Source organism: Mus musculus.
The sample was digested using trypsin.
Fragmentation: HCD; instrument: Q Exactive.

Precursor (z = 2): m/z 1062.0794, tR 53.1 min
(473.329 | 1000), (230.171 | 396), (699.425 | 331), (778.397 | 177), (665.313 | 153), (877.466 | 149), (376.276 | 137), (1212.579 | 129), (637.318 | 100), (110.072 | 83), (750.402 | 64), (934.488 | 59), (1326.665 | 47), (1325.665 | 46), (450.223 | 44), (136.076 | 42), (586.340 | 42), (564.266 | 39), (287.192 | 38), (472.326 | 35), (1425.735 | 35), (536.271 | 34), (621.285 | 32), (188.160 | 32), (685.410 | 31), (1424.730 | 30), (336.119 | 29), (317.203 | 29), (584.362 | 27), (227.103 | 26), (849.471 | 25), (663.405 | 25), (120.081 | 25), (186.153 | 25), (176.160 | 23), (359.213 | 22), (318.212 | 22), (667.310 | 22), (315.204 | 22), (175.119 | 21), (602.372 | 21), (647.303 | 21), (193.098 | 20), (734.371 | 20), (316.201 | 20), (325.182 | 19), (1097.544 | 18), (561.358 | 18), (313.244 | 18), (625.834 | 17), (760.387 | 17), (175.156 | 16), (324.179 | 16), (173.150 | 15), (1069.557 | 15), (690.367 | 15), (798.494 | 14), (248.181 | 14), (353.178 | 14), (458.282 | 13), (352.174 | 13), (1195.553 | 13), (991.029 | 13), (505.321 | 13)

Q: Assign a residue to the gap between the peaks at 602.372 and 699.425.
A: The peaks are 97.053 apart, matching proline (P) with residue mass 97.053.

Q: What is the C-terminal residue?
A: Lysine (K).

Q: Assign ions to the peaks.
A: 376.28 (y1 +K[+229.1629]), 473.33 (y2 +P), 602.37 (y3 +E), 699.43 (y4 +P), 798.49 (y5 +V), 287.19 (b1 +[+229.1629]-G), 450.22 (b2 +M[+31.9898]), 564.27 (b3 +N), 665.31 (b4 +T), 778.40 (b5 +L), 877.47 (b6 +V), 934.49 (b7 +G), 1097.54 (b8 +Y), 1212.58 (b9 +D), 1325.67 (b10 +L), 1424.73 (b11 +V), 584.36 (y3-H2O), 647.30 (b4-H2O), 760.39 (b5-H2O), 1195.55 (b9-NH3), 536.27 (a3), 637.32 (a4), 750.40 (a5), 849.47 (a6), 1069.56 (a8), 227.10 (int PE), 336.12 (int GYD), 136.08 (Imm-Y), 230.17 (tag ion), 1326.67 (b10+i), 1425.74 (b11+i)

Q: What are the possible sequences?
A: [+229.1629]-GM[+31.9898]NTLVGYDLVPEPK[+229.1629]
Confidence: good
Close rivals: nothing close

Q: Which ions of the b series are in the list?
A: b1, b2, b3, b4, b5, b6, b7, b8, b9, b10 and b11.

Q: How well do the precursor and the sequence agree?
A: The computed m/z is 1062.0766; the error is therefore +2.7 ppm.

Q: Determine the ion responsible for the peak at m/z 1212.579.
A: m/z 1212.579 is assigned as b9, that is, the first 9 residues (GMNTLVGYD), charge 1+.

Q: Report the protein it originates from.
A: Cytochrome c oxidase subunit 5A, mitochondrial (Cox5a, P12787), residues 69 to 83.